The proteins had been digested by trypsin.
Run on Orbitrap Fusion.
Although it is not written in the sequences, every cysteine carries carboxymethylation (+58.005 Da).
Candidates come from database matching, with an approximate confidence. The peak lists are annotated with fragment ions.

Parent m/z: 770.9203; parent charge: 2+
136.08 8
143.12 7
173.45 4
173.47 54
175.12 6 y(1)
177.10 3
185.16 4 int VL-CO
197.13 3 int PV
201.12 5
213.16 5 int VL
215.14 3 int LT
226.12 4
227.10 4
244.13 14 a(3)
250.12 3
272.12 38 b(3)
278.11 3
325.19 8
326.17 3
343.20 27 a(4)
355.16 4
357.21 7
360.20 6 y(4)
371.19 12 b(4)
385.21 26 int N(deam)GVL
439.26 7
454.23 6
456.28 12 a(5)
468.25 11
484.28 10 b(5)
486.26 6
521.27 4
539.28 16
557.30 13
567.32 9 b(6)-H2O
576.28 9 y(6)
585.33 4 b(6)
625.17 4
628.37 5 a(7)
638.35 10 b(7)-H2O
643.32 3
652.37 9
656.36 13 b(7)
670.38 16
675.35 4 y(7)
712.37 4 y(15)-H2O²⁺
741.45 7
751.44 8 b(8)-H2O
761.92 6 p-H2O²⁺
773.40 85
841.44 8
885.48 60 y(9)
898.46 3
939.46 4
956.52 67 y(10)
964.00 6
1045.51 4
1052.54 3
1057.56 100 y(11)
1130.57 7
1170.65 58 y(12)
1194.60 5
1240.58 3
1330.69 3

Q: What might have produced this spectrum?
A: VN(deam)GVLTALPVSEAGGR
Conf.: almost certain

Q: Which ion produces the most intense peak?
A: Ion y(11) is the peak at m/z 1057.56: the last 11 residues (TALPVSEAGGR), charge 1+.

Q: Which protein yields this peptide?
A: Fc gamma binding protein (FCGBP, A0A8D1ZJ65), residues 1312 to 1327; it is shared, with other genes numbering 3.

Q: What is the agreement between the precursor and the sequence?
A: Computed m/z 770.9201, giving +0.2 ppm error.